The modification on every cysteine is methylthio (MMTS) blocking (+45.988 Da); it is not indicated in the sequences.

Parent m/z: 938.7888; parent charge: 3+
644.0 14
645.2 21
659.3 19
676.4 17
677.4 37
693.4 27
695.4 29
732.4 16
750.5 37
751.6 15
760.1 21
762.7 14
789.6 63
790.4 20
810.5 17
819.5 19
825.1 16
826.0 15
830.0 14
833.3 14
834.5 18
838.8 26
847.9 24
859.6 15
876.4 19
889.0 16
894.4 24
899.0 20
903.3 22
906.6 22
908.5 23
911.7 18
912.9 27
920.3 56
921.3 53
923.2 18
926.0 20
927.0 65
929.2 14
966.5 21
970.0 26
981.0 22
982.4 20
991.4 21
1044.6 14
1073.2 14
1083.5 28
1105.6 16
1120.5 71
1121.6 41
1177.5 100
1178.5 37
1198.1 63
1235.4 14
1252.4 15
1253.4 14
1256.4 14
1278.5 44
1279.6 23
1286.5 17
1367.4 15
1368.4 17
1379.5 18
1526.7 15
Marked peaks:
676.4: y6
789.6: y7
876.4: y8
1120.5: y10
1177.5: y11
1278.5: y12
1379.5: y13
1526.7: y14
847.9: b15^2
970.0: b17^2
659.3: y6-NH3
819.5: b14^2 or y15-H2O^2
790.4: y7 iso1
1121.6: y10 iso1
1279.6: y12 iso1
Top candidate: [Acetyl]-ASEEKKGEEEEFTTGPFSILTESVK
Certainty: strong, 90%
Precursor mass error: -1.7 ppm; Intensity explained: 32%; Cleavages seen: 8 of 24; From protein: Small nuclear ribonucleoprotein Sm D2 (BEMITA_LOCUS9080, A0A9P0AEX8); Precursor neutral mass: 2813.345 Da

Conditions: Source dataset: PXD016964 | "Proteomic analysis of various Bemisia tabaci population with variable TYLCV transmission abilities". Sample: Bemisia tabaci. Sample details: material: whole adult insects; medium: cotton seedlings. Digested with trypsin. Instrument for these spectra: LTQ Orbitrap Velos. Low-resolution MS/MS; allow 0.5 m/z on fragment masses.